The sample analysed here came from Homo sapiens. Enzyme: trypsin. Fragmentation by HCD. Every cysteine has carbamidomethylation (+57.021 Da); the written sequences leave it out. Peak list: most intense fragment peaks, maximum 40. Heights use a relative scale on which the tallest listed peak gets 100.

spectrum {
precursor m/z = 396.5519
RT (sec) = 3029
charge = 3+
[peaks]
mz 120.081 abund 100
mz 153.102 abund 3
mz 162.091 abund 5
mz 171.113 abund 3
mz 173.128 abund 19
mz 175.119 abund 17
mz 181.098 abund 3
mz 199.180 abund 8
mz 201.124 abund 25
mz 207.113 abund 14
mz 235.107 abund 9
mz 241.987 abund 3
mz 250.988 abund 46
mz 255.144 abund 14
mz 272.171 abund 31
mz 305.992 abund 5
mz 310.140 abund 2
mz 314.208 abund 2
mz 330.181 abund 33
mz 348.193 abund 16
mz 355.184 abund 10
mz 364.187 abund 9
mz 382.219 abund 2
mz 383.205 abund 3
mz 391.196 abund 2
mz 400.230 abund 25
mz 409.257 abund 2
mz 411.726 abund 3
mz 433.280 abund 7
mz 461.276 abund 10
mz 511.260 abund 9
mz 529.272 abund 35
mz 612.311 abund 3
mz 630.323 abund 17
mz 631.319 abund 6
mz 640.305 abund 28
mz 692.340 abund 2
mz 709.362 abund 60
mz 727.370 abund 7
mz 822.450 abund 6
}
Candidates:
  FSLLPTEQPR	99%
Modified residues: none; Formula: C54H86N14O16; Mass error: -0.6 ppm; Matched intensity: 80%; Backbone bonds with an ion: 8 of 9; Organism: Homo sapiens; Measured neutral mass: 1186.634 Da
Ion assignments:
  120.081 imm. F
  173.128 SL-CO internal
  175.119 y1
  201.124 SL internal
  207.113 a2
  235.107 b2
  255.144 y2-NH3
  272.171 y2
  314.208 SLL internal
  330.181 b3-H2O
  348.193 b3
  355.184 y6-H2O^2
  364.187 y6^2
  382.219 y3-H2O
  383.205 y3-NH3
  400.230 y3
  411.726 y7-H2O^2
  433.280 a4
  461.276 b4
  511.260 y4-H2O
  529.272 y4
  612.311 y5-H2O
  630.323 y5
  709.362 y6-H2O
  727.370 y6
  822.450 y7-H2O